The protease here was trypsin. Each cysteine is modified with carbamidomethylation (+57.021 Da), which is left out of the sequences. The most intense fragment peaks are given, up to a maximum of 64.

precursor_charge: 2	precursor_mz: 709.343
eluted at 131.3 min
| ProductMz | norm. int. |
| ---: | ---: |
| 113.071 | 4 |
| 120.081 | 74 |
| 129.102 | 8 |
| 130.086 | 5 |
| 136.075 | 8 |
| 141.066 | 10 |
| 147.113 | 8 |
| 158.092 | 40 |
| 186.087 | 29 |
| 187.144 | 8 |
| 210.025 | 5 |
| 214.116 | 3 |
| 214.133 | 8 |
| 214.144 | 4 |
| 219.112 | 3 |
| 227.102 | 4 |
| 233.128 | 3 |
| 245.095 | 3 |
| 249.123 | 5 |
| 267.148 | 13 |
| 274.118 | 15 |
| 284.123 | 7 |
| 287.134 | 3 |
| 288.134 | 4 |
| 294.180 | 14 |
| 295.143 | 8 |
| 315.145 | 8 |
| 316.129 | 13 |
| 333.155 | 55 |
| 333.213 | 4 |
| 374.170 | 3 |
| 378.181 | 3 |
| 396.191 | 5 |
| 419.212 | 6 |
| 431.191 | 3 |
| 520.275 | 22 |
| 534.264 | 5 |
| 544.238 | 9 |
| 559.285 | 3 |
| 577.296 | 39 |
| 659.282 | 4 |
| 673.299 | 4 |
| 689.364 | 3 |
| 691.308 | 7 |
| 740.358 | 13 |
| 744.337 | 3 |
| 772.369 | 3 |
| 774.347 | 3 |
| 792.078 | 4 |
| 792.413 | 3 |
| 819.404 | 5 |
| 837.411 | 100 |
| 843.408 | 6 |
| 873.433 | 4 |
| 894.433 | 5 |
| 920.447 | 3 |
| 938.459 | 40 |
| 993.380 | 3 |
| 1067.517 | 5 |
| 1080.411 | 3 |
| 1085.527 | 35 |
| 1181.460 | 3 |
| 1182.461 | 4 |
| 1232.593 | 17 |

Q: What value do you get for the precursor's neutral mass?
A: The neutral mass is 1416.671 Da, from (m/z − 1.00728) × 2.

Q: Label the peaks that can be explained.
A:
147.11  y(1)
294.18  y(2)
520.28  y(4)
577.30  y(5)
740.36  y(6)
837.41  y(7)
419.21  y(7)²⁺
938.46  y(8)
1085.53  y(9)
1232.59  y(10)
186.09  b(2)
333.16  b(3)
129.10  y(1)-H2O
130.09  y(1)-NH3
559.29  y(5)-H2O
819.40  y(7)-H2O
920.45  y(8)-H2O
1067.52  y(9)-H2O
534.26  y(9)-H2O²⁺
315.15  b(3)-H2O
316.13  b(3)-NH3
158.09  a(2)
219.11  int. AF
227.10  int. PE
249.12  int. FT
267.15  int. FF-CO
284.12  int. GPE
295.14  int. FF
374.17  int. PEF
378.18  int. FFT-H2O
396.19  int. FFT
431.19  int. GPEF
544.24  int. PYGPE
691.31  int. PYGPEF
120.08  imm. F
136.08  imm. Y

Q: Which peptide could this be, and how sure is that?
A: {"NAFFTPYGPEFK": "99%"}

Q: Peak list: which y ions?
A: y1, y2, y4, y5, y6, y7, y8, y9 and y10.

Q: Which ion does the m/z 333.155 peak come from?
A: mz=333.155; ion=b(3); description=the first 3 residues (NAF), charge 1+

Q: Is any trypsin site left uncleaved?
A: Count: 0.